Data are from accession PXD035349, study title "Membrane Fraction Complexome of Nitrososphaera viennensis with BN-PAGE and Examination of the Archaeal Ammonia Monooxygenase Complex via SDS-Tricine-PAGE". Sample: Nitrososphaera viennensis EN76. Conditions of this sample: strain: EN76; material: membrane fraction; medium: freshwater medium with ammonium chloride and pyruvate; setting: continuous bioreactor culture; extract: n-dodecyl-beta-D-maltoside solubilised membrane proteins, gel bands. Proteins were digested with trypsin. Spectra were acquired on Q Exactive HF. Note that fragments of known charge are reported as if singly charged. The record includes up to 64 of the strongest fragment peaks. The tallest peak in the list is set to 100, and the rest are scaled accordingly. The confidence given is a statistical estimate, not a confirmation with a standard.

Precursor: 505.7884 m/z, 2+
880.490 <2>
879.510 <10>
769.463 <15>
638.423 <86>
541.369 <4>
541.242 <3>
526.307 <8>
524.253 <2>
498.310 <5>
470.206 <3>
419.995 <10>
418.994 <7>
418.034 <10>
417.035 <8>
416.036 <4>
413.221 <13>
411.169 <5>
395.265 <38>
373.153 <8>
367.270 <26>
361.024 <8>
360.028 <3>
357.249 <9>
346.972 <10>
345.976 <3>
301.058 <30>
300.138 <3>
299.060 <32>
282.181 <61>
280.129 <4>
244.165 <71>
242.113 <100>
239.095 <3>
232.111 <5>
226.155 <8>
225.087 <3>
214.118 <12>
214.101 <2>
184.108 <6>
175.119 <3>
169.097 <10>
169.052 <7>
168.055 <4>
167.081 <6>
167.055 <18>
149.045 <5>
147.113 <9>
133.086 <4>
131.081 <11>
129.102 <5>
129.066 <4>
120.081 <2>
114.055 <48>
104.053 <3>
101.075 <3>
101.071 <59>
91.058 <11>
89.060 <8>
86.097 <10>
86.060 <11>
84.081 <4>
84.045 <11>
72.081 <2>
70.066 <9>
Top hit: [Acetyl]-AQMPALIPK
P(correct): 99%
PTMs: acetylation on the N-terminus; Chemical formula: C46H79N11O12S; Calculated mass: 1009.5630 Da; Precursor mass error: -0.8 ppm; Bonds covered: 8 of 8; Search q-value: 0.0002
Explained peaks: 70.066 is imm P; 84.045 is imm Q-NH3; 84.081 is imm K-NH3; 86.060 is a1; 86.097 is imm L/I; 101.071 is imm Q; 104.053 is imm M; 114.055 is b1; 129.102 is y1-H2O; 147.113 is y1; 169.097 is internal-PA; 214.118 is a2; 225.087 is b2-NH3; 226.155 is y2-H2O; 242.113 is b2; 244.165 is y2; 282.181 is internal-PAL; 300.138 is internal-MPA; 357.249 is y3; 373.153 is b3; 395.265 is internal-PALI; 413.221 is internal-MPAL; 470.206 is b4; 541.242 is b5; 541.369 is y5; 638.423 is y6; 769.463 is y7; 880.490 is y8-NH3